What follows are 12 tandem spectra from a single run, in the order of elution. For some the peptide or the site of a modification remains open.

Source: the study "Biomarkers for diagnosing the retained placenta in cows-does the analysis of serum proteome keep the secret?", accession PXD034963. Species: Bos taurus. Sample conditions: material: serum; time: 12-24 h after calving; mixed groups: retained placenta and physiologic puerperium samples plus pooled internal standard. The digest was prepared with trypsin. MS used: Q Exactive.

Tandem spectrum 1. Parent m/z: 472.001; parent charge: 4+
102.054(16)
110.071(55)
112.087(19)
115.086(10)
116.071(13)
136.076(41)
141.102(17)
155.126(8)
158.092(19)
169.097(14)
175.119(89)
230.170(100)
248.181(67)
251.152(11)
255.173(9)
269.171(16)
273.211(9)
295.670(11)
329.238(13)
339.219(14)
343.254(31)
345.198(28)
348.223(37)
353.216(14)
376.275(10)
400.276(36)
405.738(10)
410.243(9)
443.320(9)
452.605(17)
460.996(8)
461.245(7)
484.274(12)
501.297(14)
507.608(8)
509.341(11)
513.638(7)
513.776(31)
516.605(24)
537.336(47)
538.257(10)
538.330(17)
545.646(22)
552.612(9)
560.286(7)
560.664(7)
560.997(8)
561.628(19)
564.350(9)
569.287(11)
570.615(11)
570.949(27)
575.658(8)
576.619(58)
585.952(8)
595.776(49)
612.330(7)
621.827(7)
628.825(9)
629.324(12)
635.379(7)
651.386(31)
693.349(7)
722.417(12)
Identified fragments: y1 +R 175.119, y3(2+) +K(+229.16)Y 348.223, y4(2+) +D 405.738, y6(2+) +SE 513.776, y8(2+) +TE 628.825, b1 +(+229.16)-N(+0.98) 345.198, b2 +R 501.297, b2(2+) 251.152, b7(2+) 538.257, b8(2+) +D 595.776, b9(3+) +K(+229.16) 516.605, y1-17 158.092, y7-18(2+) 569.287, b2-17 484.274, b3-17 612.330, Imm-E 102.054, Imm-R-17 112.087, Imm-Y 136.076, cleaved tag 230.170, y8(2+) 13C 629.324
Match: (+229.16)-N(+0.98)RQTESEDK(+229.16)YR
Match probability: 0.99
PTMs: a TMT 6/10/11-plex tag on the N-terminus, deamidation on N1 and a TMT 6/10/11-plex tag on K9; Calculated monoisotopic mass: 1883.9743 Da; Order taken from the database: T4-E5, S6-E7

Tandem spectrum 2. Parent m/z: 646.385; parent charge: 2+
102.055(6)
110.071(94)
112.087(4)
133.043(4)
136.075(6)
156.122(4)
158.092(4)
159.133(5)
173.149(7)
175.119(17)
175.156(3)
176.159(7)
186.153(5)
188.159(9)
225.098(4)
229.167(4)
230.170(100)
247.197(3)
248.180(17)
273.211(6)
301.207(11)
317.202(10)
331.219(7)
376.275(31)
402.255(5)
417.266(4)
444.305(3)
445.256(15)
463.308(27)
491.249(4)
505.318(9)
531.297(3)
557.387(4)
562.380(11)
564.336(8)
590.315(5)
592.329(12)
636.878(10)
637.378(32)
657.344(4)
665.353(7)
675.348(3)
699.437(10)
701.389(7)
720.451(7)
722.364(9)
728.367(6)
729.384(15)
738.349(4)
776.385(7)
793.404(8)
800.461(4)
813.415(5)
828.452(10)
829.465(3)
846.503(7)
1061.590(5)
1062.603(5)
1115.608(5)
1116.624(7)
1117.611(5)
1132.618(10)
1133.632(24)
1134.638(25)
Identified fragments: y1 +K(+229.16) 376.275, y2 +S 463.308, y3 +V 562.380, y4 +H 699.437, y5 +F 846.503, b1 +(+229.16)-S 317.202, b2 +Q 445.256, b3 +F 592.329, b4 +H 729.384, b5 +V 828.452, y5-17 829.465, a2 417.266, a3 564.336, a4 701.389, a5 800.461, precursor-18(2+) 636.878, precursor-17(2+) 637.378, Imm-H 110.071, cleaved tag 230.170
Match: (+229.16)-SQFHVSK(+229.16) selected as M+1
Match probability: 0.99
PTMs: a TMT 6/10/11-plex tag on the N-terminus and a TMT 6/10/11-plex tag on K7; Calculated monoisotopic mass: 1289.7498 Da; Order taken from the database: none

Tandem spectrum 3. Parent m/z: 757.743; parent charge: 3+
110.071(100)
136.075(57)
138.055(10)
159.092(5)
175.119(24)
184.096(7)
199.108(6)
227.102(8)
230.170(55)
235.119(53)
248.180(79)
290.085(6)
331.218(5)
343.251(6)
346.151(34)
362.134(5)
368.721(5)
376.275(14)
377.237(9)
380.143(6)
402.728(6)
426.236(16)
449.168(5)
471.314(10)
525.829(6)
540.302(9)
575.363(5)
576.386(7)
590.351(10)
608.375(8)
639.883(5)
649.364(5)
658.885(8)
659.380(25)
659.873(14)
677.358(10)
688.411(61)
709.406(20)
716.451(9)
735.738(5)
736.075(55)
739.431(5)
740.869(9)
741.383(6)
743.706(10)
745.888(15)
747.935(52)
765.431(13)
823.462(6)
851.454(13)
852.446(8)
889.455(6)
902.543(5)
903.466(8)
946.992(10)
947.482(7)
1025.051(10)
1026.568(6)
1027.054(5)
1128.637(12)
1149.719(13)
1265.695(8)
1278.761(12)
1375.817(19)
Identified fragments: y1 +K(+229.16) 376.275, y3 +LS 576.386, y12(2+) 947.482, b1 +(+229.16)-F 377.237, b2 +Y 540.302, b3 +H 677.358, b8(2+) 745.888, y5-64 716.451, a3 649.364, precursor-64(3+) 736.075, Imm-H 110.071, Imm-Y 136.075, cleaved tag 230.170
Match: (+229.16)-FYHPDK(+229.16)EDGM(+15.99)LSK(+229.16) selected as M+1
Match probability: 0.55

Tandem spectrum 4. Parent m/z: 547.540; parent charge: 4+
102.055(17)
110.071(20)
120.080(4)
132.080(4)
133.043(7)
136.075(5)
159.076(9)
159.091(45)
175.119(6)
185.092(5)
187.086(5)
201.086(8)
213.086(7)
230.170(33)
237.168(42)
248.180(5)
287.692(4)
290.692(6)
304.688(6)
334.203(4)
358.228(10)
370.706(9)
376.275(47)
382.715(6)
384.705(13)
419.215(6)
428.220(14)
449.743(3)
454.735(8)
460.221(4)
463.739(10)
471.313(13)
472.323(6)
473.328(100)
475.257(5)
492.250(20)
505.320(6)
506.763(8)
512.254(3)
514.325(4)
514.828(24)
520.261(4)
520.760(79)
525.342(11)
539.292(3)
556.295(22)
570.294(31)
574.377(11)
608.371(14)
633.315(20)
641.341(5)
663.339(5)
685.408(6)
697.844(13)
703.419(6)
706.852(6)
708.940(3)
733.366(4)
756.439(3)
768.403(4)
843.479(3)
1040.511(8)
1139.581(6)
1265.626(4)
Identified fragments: y1 +K(+229.16) 376.275, y2 +P 473.328, y2(2+) 237.168, y3 +T 574.377, y3(2+) 287.692, y4 +E 703.419, b1 +(+229.16)-Q 358.228, b2 +I 471.313, b3 +H 608.371, b3(2+) 304.688, b4 +C(+57.02) 768.403, b4(2+) 384.705, b5(2+) +S 428.220, b6(2+) +A 463.739, b7(2+) +G 492.250, b8 +G 1040.511, b8(2+) 520.760, b9 +V 1139.581, b9(2+) 570.294, b10(2+) +W 663.339, b11(2+) +S 706.852, y4-18 685.408, y5-18 756.439, y6-18 843.479, b5-18(2+) 419.215, b6-18(2+) 454.735, b11-18(2+) 697.844, b12-18(2+) 733.366, internal SA 159.076, internal AE 201.086, Imm-E 102.055, Imm-H 110.071, Imm-C(cam) 133.043, Imm-W 159.091, cleaved tag 230.170
Match: (+229.16)-QIHC(+57.02)SAGGVWSAETPK(+229.16) selected as M+1
Match probability: 0.99
PTMs: a TMT 6/10/11-plex tag on the N-terminus, carbamidomethylation on C4 and a TMT 6/10/11-plex tag on K16; Calculated monoisotopic mass: 2185.1356 Da; Order taken from the database: none

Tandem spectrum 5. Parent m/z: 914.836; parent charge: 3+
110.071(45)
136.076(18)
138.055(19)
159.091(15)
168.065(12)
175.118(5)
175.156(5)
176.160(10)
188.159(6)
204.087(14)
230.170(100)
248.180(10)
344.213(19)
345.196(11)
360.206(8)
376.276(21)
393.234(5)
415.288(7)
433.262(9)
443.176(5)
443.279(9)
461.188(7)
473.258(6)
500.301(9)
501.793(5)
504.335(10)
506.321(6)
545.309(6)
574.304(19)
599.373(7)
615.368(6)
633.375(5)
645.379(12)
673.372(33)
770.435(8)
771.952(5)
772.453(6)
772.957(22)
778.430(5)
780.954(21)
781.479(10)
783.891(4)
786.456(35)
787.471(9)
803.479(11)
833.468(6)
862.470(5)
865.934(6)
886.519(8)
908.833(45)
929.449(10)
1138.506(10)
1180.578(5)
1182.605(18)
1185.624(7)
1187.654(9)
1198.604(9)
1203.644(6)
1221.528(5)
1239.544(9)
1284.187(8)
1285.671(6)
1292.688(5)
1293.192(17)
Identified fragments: y1 +K(+229.16) 376.276, y2 +Q 504.335, y3 +E 633.375, y5 +TQ 862.470, y8 +P(+15.99)EV 1203.644, y9(2+) +K(+229.16) 780.954, b1 +(+229.16)-N 344.213, b2 +V 443.279, b3 +G 500.301, b4 +V 599.373, b6 +SF 833.468, b9 +YAD 1182.605, b10(2+) +K(+229.16) 770.435, y3-18 615.368, y8-18 1185.624, y9-18(2+) 771.952, y9-17(2+) 772.453, a2 415.288, precursor-18(3+) 908.833, Imm-Y 136.076, cleaved tag 230.170
Match: (+229.16)-NVGVSFYADK(+229.16)P(+15.99)EVTQEQK(+229.16)
Match probability: 0.70

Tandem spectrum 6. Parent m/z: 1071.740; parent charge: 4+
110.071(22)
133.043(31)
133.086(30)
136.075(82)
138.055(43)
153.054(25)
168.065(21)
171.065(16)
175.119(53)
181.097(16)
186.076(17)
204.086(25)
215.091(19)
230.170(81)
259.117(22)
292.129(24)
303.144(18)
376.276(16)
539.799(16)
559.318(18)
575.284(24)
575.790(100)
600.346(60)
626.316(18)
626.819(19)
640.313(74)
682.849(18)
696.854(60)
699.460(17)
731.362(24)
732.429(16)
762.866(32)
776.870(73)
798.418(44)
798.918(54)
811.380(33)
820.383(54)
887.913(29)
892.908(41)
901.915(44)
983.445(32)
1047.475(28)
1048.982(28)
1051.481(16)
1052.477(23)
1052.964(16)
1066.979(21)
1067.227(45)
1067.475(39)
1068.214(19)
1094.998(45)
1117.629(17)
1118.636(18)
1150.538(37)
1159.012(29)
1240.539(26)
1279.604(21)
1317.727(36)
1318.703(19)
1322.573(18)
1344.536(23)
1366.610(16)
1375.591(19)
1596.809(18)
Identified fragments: y1 +R 175.119, y5 600.346, y7 +C(+57.02)K(+229.16) 1117.629, y7(2+) 559.318, y9 +AE 1317.727, y11(2+) +FM 798.418, y15(2+) 1051.481, y16(2+) +S 1094.998, y17(2+) +Q 1159.012, y18(2+) +Y 1240.539, b5(2+) 575.790, b6 +E 1279.604, b6(2+) 640.313, b7(2+) +L 696.854, b8(2+) +C(+57.02) 776.870, b9(2+) +S 820.383, b10(2+) +Y 901.915, b11(2+) +Y 983.445, b12(2+) +Q 1047.475, b9-18(2+) 811.380, b10-18(2+) 892.908, precursor-17(4+) 1066.979, internal YQ 292.129, Imm-C(cam) 133.043, Imm-Y 136.075, cleaved tag 230.170, y11(2+) 13C 798.918, precursor-17(4+) 13C 1067.227, precursor-17(4+) 13C2 1067.475, y7 13C 1118.636
Match: (+229.16)-K(+229.16)C(+57.02)QC(+57.02)DELC(+57.02)SYYQSC(+57.02)C(+57.02)ADFMAEC(+57.02)K(+229.16)PQVTR selected as M+2
Match probability: 0.99
PTMs: a TMT 6/10/11-plex tag on the N-terminus, a TMT 6/10/11-plex tag on K1, carbamidomethylation on C2, carbamidomethylation on C4, carbamidomethylation on C8, carbamidomethylation on C14, carbamidomethylation on C15, carbamidomethylation on C22 and a TMT 6/10/11-plex tag on K23; Calculated monoisotopic mass: 4280.9159 Da; Order taken from the database: K1-D5, C14-D17, F18-M19, A20-E21, C22-K23, P24-T27

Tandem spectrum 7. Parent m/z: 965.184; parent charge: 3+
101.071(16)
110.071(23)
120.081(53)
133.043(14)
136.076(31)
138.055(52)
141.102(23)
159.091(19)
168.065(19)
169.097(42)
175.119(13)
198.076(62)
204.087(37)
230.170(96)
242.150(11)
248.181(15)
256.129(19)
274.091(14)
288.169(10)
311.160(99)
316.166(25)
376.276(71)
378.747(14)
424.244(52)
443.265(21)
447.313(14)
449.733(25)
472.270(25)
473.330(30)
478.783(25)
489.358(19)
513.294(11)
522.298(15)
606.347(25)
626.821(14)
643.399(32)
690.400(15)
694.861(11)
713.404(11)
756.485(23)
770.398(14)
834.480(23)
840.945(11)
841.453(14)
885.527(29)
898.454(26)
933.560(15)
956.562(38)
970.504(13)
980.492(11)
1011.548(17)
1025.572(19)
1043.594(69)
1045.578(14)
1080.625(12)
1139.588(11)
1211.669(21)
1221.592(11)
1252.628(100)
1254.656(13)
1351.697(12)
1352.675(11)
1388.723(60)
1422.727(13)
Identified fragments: y8 1252.628, y8(2+) 626.821, y9 +V 1351.697, y10 +A 1422.727, b4 643.399, b5 +L 756.485, b6 +E 885.527, b7 +A 956.562, b8 +S 1043.594, internal ASP 256.129, internal PAF 316.166, internal PEK(+229.16)E 713.404, internal PEK(+229.16)EQE 970.504, Imm-Q 101.071, Imm-F 120.081, Imm-Y 136.076, cleaved tag 230.170
Match: (+229.16)-VSVQLEASPAFLAVPEK(+229.16)EQETY
Match probability: 0.90
PTMs: a TMT 6/10/11-plex tag on the N-terminus and a TMT 6/10/11-plex tag on K17; Calculated monoisotopic mass: 2892.5526 Da; Specificity: one end was not made by the enzyme; Order taken from the database: V1-Q4, P9-L12, P15-Y22

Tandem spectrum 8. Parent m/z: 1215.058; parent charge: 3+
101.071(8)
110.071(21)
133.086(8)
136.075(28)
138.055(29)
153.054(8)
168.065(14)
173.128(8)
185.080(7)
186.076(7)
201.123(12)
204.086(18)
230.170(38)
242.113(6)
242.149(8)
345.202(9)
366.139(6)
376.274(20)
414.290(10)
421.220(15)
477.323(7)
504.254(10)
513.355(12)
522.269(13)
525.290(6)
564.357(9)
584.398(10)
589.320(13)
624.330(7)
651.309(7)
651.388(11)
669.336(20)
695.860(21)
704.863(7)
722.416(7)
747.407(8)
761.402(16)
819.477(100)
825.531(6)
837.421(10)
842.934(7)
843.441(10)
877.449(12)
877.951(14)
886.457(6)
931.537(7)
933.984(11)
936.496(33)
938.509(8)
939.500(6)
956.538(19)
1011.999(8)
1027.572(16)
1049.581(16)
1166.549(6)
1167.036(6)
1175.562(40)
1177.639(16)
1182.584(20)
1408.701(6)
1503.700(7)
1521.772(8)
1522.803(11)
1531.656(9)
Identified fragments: y1 +K(+229.16) 376.274, y6 931.537, b2 +(+229.16)-AL 414.290, b3 +V 513.355, b4 +A 584.398, b7 +LGA 825.531, Imm-H 110.071, Imm-Y 136.075, cleaved tag 230.170
Match: (+229.16)-ALVALGAVDTALYAVGGK(+229.16)SHK(+229.16)PLDMVK(+229.16) selected as M+2
Match probability: 0.60

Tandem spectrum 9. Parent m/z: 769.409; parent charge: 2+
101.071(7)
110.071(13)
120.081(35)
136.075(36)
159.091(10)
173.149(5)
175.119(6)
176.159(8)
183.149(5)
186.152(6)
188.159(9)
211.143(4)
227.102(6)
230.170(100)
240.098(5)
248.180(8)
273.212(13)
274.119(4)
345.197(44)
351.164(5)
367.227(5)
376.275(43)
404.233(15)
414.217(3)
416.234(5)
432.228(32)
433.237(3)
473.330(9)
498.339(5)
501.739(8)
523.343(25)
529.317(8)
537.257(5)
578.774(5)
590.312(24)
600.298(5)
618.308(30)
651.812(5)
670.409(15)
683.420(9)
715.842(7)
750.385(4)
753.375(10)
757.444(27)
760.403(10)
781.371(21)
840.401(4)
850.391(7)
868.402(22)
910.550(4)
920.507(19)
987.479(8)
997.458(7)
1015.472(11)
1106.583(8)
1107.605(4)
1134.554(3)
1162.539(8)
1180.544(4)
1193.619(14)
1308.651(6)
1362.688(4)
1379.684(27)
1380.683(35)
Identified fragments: y1 +K(+229.16) 376.275, y2 +F 523.343, y3 +F 670.409, y4 +S 757.444, y5 +Y 920.507, y6 +W 1106.583, y7 +S 1193.619, b1 +(+229.16)-D 345.197, b2 +S 432.228, b3 +W 618.308, b4 +Y 781.371, b5 +S 868.402, b6 +F 1015.472, b7 +F 1162.539, b2-18 414.217, b3-18 600.298, b5-18 850.391, b6-18 997.458, a2 404.233, a3 590.312, a4 753.375, a6 987.479, precursor-18(2+) 760.403, internal SW 274.119, Imm-F 120.081, Imm-Y 136.075, Imm-W 159.091, cleaved tag 230.170
Match: (+229.16)-DSWYSFFK(+229.16)
Match probability: 0.99
PTMs: a TMT 6/10/11-plex tag on the N-terminus and a TMT 6/10/11-plex tag on K8; Calculated monoisotopic mass: 1536.8019 Da; Specificity: one end was not made by the enzyme; Order taken from the database: none

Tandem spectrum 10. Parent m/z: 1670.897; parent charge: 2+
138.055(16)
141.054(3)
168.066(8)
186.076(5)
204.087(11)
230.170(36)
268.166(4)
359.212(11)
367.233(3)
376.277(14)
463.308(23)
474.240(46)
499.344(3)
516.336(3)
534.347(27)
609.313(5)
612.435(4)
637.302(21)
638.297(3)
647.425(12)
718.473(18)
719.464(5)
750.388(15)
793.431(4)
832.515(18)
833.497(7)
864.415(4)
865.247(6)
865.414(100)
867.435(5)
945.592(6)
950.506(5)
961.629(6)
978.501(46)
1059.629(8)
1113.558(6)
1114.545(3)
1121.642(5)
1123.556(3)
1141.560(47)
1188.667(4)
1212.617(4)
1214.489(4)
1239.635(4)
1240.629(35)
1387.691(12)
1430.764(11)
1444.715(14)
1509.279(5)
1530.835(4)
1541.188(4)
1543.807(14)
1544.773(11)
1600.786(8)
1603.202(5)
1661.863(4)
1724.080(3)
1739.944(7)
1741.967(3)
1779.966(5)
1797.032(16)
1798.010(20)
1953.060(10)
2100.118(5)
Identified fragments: y1 +K(+229.16) 376.277, y2 +S 463.308, y3 +A 534.347, y4 +L 647.425, y5 +A 718.473, y6 +N 832.515, y7 +I 945.592, y8 +N 1059.629, y9 +E 1188.667, y11 +NQ 1430.764, y15 1797.032, y17 +GV 1953.060, b1 +(+229.16)-E 359.212, b2 +D 474.240, b3 +Y 637.302, b4 +L 750.388, b5 +D 865.414, b6 +I 978.501, b7 +Y 1141.560, b8 +V 1240.629, b9 +F 1387.691, b10 +G 1444.715, b11 +V 1543.807, b12 +G 1600.786, y3-18 516.336, y15-17 1779.966, b7-18 1123.556, a3 609.313, a6 950.506, a7 1113.558, precursor-17(2+) 1661.863, internal GPL 268.166, internal VGPL 367.233, cleaved tag 230.170
Match: (+229.16)-EDYLDIYVFGVGPLVNQENINALASK(+229.16) selected as M+1
Match probability: 0.70
Also possible: (+229.16)-EDYLDIYVFGVGPLVN(+0.98)QENINALASK(+229.16) (confidence 0.20); (+229.16)-EDYLDIYVFGVGPLVNQ(+0.98)ENINALASK(+229.16) (confidence 0.10)
Deamidation and a 13C precursor both add about 1 Da.

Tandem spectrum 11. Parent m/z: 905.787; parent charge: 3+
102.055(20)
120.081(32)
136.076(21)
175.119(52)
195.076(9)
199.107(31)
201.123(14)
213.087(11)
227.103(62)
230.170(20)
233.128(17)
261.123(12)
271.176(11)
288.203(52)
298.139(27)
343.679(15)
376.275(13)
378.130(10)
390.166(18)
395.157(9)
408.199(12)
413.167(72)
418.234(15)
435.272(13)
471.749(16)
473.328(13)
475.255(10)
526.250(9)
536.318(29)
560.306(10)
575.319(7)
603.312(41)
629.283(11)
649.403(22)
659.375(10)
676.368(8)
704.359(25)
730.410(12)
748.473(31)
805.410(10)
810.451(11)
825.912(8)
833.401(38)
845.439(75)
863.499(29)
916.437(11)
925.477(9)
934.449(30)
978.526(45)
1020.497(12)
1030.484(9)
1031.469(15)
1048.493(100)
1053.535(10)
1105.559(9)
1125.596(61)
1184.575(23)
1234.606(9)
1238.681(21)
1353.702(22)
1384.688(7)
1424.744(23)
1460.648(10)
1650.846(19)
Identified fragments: y1 +R 175.119, y2 +I 288.203, y3 +F 435.272, y4 +T 536.318, y5 +I 649.403, y6 +V 748.473, y7 +D 863.499, y8 +D 978.526, y9 +F 1125.596, y10 +L 1238.681, y11 +D 1353.702, y12 +A 1424.744, b2 +(+229.16)-GM 418.234, b3 +G 475.255, b4 +Q 603.312, b5 +T 704.359, b6 +E 833.401, b7 +T 934.449, b8 +N 1048.493, y2-17 271.176, b7-18 916.437, b8-18 1030.484, b8-17 1031.469, a4 575.319, a5 676.368, a6 805.410, a8 1020.497, internal FDD 378.130, Imm-E 102.055, Imm-F 120.081, cleaved tag 230.170
Match: (+229.16)-GMGQTETNP(+15.99)EADLFDDVITFIR selected as M+1
Match probability: 0.90
PTMs: a TMT 6/10/11-plex tag on the N-terminus and oxidation on P9; Calculated monoisotopic mass: 2713.3108 Da; Order taken from the database: G1-M2, P9-E10

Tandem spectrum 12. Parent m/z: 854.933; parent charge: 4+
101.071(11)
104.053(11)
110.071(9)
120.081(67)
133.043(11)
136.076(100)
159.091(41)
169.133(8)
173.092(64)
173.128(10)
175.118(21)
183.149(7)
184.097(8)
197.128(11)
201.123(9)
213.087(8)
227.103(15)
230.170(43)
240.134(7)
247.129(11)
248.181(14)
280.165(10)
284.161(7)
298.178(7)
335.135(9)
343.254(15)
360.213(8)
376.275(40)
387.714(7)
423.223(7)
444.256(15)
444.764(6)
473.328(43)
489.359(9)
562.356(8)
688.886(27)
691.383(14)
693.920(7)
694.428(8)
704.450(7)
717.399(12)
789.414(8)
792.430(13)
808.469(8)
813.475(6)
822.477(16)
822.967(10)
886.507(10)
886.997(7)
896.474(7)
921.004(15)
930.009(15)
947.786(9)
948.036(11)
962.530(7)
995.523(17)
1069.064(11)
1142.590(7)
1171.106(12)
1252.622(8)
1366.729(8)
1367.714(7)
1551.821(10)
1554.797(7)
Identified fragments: b1 +(+229.16)-L 343.254, b5 789.414, b8(2+) +TEK(+229.16) 688.886, b9(2+) +G 717.399, b11(2+) +PI 822.477, b12(2+) +Q 886.507, b13(2+) +S 930.009, b14(2+) +M 995.523, b15(2+) +F 1069.064, b16(2+) +F 1142.590, b17(2+) +G 1171.106, b18(2+) +Y 1252.622, b11-18(2+) 813.475, b13-18(2+) 921.004, internal YGN 335.135, Imm-Q 101.071, Imm-M 104.053, Imm-F 120.081, Imm-Y 136.076, cleaved tag 230.170
Match: (+229.16)-LDTTETEK(+229.16)GPIQSMFFGYLLYGNYP(+15.99)G selected as M+1
Match probability: 0.65
Also possible: (+229.16)-LDTTETEK(+229.16)GPIQSM(+15.99)FFGYLLYGNYPG selected as M+1 (confidence 0.10); (+229.16)-LDTTETEK(+229.16)GPIQSM(+15.99)FFGYLLYGN(+0.98)YPG (confidence 0.05)